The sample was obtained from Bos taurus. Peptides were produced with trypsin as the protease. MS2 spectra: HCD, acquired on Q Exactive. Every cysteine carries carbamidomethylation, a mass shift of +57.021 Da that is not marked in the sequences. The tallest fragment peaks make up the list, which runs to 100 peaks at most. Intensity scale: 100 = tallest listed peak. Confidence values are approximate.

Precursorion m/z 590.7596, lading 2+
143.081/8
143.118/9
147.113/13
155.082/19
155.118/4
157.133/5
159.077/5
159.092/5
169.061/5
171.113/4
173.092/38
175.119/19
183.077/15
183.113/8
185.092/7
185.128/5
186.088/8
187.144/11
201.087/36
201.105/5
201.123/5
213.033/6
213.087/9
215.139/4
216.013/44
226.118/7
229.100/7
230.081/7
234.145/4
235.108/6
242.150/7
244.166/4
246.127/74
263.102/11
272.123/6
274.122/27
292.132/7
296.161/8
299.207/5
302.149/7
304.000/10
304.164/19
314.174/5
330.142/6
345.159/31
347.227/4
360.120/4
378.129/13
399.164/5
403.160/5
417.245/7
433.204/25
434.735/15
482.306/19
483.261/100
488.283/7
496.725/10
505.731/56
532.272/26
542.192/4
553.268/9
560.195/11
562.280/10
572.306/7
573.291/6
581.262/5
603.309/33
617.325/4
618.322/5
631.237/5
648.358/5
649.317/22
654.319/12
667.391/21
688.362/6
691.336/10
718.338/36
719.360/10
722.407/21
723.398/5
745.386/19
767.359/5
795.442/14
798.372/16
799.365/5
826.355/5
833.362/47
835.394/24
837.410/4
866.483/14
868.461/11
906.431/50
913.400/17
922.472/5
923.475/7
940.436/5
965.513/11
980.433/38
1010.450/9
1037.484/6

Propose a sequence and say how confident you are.
EAFDDAVEER
Estimated confidence: confident

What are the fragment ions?
173.09,a2
175.12,y1
183.08,b2-H2O
201.09,b2
304.16,y2
330.14,b3-H2O
378.13,int(FDD)
433.20,y3
532.27,y4
560.20,b5-H2O
603.31,y5
631.24,b6-H2O
718.34,y6
833.36,y7
980.43,y8
Probably mixed in: CLAWSSEQAK, charge 2, m/z 590.28; its peaks: y1 147.11, b2 274.12, b3 345.16, y5 562.28, y6 649.32, y7 835.39, y8 906.43